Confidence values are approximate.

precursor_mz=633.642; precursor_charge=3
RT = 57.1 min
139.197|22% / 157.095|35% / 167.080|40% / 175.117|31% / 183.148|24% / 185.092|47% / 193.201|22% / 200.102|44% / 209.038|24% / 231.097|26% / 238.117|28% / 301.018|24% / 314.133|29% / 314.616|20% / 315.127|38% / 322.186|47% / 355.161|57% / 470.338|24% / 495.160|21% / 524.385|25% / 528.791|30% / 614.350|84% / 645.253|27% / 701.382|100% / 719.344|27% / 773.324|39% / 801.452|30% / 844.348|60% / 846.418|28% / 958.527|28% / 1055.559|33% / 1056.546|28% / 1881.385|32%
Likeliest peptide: AQDPMTEAPSAVSPEQLK
Posterior probability: 0.90
Lower-ranked matches: none
Elemental formula: C80H131N21O30S | Backbone bonds with an ion: 7 of 17 | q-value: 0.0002 | Source protein: Aspartate--tRNA(Asp/Asn) ligase (aspS, A0A0K2GA72) | Species: Nitrospira moscoviensis | Neutral mass: 1897.904 Da | Residues whose order the peaks leave open: A1-Q2, P4-E7, S10-V12, P14-K18
Annotated peaks: b2 = 200.102 | int. SPE = 314.133 | b3 = 315.127 | int. PEQ = 355.161 | y5 = 614.350 | y6 = 701.382 | b7 = 773.324 | b8 = 844.348 | y9 = 958.527 | y10 = 1055.559

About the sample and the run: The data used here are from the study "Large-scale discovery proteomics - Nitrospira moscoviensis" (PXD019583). The analysed material came from Nitrospira moscoviensis. The sample: run type: fraction series; strain: M-1; genome: NZ_CP011801.1; material: cells; medium: NOB mineral salts medium with nitrite; setting: membrane bioreactor, steady state; extract: soluble protein fraction, high pH reversed-phase fractionated; fraction: high pH fraction 2. enzyme=trypsin. Acquired on Q Exactive.